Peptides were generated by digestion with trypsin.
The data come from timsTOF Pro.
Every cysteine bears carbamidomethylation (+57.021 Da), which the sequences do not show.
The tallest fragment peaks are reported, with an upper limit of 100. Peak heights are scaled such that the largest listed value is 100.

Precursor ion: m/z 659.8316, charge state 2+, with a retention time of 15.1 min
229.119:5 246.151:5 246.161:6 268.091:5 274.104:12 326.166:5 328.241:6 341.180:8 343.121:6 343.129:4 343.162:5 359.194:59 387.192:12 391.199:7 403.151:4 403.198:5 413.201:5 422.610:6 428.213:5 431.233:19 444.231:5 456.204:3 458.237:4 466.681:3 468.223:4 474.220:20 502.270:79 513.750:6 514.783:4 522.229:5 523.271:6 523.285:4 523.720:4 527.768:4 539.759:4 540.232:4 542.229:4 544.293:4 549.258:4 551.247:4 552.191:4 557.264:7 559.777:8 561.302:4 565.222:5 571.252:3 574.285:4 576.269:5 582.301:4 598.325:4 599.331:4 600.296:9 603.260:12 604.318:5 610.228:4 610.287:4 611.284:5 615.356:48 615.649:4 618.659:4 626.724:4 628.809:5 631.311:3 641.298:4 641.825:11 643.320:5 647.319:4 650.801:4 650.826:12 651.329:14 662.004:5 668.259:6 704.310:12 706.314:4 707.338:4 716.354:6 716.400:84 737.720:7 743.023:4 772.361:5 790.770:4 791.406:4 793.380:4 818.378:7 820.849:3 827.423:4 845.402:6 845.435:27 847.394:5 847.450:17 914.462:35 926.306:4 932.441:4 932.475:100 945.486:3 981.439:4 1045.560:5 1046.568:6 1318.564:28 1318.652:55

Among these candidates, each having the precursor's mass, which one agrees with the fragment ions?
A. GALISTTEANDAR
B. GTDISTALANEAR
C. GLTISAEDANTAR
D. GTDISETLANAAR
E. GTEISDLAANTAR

Option: D; peptide: GTDISETLANAAR. Looking at matched b and y ions, we get 1 for A, 8 for B, 3 for C, 14 for D and 4 for E.

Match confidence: 0.99
Peak assignments: 932.475 = y9; 716.400 = y7; 502.270 = y5; 359.194 = a4; 1318.652 = precursor; 615.356 = y6; 914.462 = y9-H2O; 845.435 = y8; 474.220 = b5; 431.233 = y4; 651.329 = precursor-NH3(2+); 387.192 = b4; 650.826 = precursor-H2O(2+); 704.310 = b7; 603.260 = b6; 274.104 = b3; 1046.568 = y10 iso1; 229.119 = DI internal; 1045.560 = y10; 523.285 = y10(2+); 458.237 = y9-NH3(2+); 598.325 = y6-NH3; 827.423 = y8-H2O; 456.204 = b5-H2O; 631.311 = y12(2+)